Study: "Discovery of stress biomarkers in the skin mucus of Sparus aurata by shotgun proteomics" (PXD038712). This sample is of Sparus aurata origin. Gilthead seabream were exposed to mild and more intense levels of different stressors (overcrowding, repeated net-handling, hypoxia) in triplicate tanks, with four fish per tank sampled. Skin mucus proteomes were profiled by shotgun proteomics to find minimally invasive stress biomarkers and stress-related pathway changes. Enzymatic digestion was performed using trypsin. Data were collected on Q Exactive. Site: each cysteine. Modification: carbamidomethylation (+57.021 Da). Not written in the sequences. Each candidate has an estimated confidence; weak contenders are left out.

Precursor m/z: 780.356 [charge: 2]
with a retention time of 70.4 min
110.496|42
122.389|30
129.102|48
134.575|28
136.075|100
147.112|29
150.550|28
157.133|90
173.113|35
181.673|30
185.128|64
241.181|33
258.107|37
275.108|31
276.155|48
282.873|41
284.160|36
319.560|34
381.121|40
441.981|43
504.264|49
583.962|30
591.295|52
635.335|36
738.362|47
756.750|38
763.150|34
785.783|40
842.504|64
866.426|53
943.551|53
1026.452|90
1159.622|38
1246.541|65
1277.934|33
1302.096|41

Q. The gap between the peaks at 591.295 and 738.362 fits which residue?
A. Difference 147.067, in line with phenylalanine (F) (residue mass 147.068).

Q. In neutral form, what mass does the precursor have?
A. Mass (neutral) 1558.697 Da, computed as (m/z − 1.00728) × 2.

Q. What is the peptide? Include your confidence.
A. LAEGYCQFSDIEK (confidence 0.99)

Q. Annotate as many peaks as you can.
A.
y1-H2O 129.102
immonium Y 136.075
y1 147.112
a2 157.133
b2 185.128
internal AEG 258.107
y2 276.155
internal GYC 381.121
y4 504.264
y5 591.295
y6 738.362
y7 866.426
y8 1026.452
y10 1246.541

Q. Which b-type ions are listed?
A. b2.